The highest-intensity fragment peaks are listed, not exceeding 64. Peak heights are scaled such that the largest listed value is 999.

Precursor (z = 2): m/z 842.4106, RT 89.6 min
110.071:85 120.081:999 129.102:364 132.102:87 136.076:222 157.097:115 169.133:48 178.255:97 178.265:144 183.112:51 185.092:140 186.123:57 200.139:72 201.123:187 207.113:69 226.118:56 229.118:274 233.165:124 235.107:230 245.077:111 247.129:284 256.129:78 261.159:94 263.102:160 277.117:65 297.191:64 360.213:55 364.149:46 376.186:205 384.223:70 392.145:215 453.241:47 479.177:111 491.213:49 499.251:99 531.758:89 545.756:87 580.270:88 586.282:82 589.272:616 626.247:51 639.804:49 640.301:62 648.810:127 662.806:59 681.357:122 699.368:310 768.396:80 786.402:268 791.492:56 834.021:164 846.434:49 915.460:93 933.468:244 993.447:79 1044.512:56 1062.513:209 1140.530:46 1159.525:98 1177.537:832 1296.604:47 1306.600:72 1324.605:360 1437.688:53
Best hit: SPAKDSLSFEDFLDL
Match confidence: 99%
Modifications: none
Molecular formula: C76H114N16O27
Mass error: +1.6 ppm
Matched intensity: 80%
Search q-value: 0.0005
Order taken from the database: S1-P2
Ions assigned:
110.071 85 unassigned
120.081 999 immonium F
129.102 364 unassigned
132.102 87 y(1)
136.076 222 unassigned
157.097 115 a(2)
169.133 48 unassigned
178.255 97 unassigned
178.265 144 unassigned
183.112 51 internal-SL-H2O
185.092 140 b(2)
186.123 57 unassigned
200.139 72 internal-AK
201.123 187 internal-SL
207.113 69 internal-SF-CO
226.118 56 unassigned
229.118 274 y(2)-H2O
233.165 124 internal-FL-CO
235.107 230 internal-SF
245.077 111 internal-ED
247.129 284 y(2)
256.129 78 b(3)
261.159 94 internal-FL
263.102 160 internal-DF
277.117 65 internal-FE
297.191 64 internal-PAK
360.213 55 y(3)
364.149 46 internal-SFE
376.186 205 internal-DFL
384.223 70 b(4)
392.145 215 internal-FED
453.241 47 unassigned
479.177 111 internal-SFED
491.213 49 internal-DFLD
499.251 99 b(5)
531.758 89 b(10) 2+
545.756 87 unassigned
580.270 88 b(11)-H2O 2+
586.282 82 b(6)
589.272 616 b(11) 2+
626.247 51 unassigned
639.804 49 unassigned
640.301 62 unassigned
648.810 127 unassigned
662.806 59 b(12) 2+
681.357 122 b(7)-H2O
699.368 310 b(7)
768.396 80 b(8)-H2O
786.402 268 b(8)
791.492 56 unassigned
834.021 164 unassigned
846.434 49 unassigned
915.460 93 b(9)-H2O
933.468 244 b(9)
993.447 79 unassigned
1044.512 56 unassigned
1062.513 209 b(10)
1140.530 46 unassigned
1159.525 98 b(11)-H2O
1177.537 832 b(11)
1296.604 47 a(12)
1306.600 72 b(12)-H2O
1324.605 360 b(12)
1437.688 53 b(13)

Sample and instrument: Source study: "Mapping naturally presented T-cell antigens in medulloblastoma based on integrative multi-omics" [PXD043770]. This one is from Homo sapiens. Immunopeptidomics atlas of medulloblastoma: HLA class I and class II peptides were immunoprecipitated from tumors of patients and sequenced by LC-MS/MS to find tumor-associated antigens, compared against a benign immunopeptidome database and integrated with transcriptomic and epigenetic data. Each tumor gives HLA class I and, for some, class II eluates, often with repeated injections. Experimental condition: material: brain tumor tissue; clinical group: medulloblastoma; extract: HLA class II immunoprecipitation (Tü39 and L243). Proteolytic digestion was not part of the sample preparation. These are HCD spectra acquired on Orbitrap Fusion Lumos.